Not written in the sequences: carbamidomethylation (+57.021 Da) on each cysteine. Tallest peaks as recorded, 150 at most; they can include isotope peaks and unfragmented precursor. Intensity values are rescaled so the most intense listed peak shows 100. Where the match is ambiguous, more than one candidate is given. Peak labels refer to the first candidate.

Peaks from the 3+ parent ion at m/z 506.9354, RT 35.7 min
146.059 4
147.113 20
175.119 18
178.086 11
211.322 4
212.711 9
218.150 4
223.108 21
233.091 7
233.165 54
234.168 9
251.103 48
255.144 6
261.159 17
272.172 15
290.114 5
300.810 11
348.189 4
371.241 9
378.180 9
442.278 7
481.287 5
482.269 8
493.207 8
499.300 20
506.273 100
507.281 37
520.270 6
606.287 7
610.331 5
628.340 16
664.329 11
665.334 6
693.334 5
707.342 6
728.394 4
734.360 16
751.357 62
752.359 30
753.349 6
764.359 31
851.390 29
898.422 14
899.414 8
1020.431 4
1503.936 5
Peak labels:
175.12  y1 +R
272.17  y2 +P
371.24  y3 +V
499.30  y4 +Q
628.34  y5 +E
728.39  b6
255.14  y2-17
481.29  y4-18
482.27  y4-17
610.33  y5-18
664.33  b11-17^2+
Proposed peptide: KKVEQDYEQVPR (99%)
Modifications: none | Formula: C66H107N19O22 | Mass error: +0.4 ppm | Share of listed intensity explained: 16% | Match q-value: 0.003 | From protein: RCG28487 (Gbp7, A6HW64) | Taxon: Rattus norvegicus | Measured neutral mass: 1517.784 Da | Stretches of unproven order: K1-D6
Apparently also in the isolation window: YSGTLDCAK, charge 2, m/z 507.73; its peaks: y1 147.11, y2 218.15, b2 251.10, y3 378.18, y4 493.21, y6 707.34, y7 764.36, y8 851.39

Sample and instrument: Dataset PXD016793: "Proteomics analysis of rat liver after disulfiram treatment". This one is from Rattus norvegicus. Experimental condition: strain: Sprague-Dawley; material: liver; treatment: none (standard diet alone); dose: 0 mg/kg body weight; medium: standard diet; time: 12 weeks. Digest: trypsin. Fragmentation: HCD; instrument: Q Exactive.